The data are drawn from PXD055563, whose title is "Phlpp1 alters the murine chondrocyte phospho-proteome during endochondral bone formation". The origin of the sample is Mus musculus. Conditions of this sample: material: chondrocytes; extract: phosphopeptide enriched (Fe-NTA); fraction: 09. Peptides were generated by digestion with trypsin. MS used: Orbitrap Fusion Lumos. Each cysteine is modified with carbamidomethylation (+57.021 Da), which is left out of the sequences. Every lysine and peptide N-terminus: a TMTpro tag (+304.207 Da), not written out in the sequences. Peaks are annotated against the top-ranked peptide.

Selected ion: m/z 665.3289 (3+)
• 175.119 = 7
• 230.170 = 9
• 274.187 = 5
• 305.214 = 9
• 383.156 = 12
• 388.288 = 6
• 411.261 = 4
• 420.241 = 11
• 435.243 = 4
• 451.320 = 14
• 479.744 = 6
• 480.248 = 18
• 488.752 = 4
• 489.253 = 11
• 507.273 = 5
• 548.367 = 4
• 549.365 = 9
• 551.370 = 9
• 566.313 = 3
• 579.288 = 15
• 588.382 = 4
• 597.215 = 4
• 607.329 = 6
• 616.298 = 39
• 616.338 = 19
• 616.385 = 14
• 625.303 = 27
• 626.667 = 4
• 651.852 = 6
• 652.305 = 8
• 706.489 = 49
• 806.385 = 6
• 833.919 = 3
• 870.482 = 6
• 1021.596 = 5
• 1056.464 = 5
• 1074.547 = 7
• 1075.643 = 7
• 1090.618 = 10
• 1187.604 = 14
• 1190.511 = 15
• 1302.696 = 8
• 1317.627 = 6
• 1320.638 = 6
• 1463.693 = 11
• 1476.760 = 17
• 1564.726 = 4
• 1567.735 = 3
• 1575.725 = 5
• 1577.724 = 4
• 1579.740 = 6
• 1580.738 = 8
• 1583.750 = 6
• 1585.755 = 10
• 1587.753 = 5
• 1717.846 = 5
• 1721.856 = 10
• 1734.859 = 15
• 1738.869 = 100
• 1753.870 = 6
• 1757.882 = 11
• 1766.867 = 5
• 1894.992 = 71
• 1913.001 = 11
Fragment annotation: {"y1 +K": 451.320, "y3 +VR": 706.489, "y4^2 +D": 411.261, "y6 +AE": 1021.596, "b1 +D": 420.241, "b2 +S": 507.273, "b5 +SPD": 806.385, "y7-H3PO4": 1090.618, "y9-H3PO4": 1302.696, "y9-H3PO4^2": 651.852, "y11-H3PO4": 1476.760, "b9-H3PO4": 1190.511, "a3": 566.313, "tag ion": 305.214}
Best match: DSSPDS(+79.97)AEDVRK, very high
Modifications: phosphorylation on S6 | Precursor error: -0.1 ppm | Matched intensity: 22% | Bond coverage: 7 of 11 | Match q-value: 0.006 | From protein: Alpha-2-HS-glycoprotein (AHSG, P12763) | Species: Bos taurus | Termini: one end was not made by the enzyme | Residues whose order the peaks leave open: S3-D5, A7-E8, V10-R11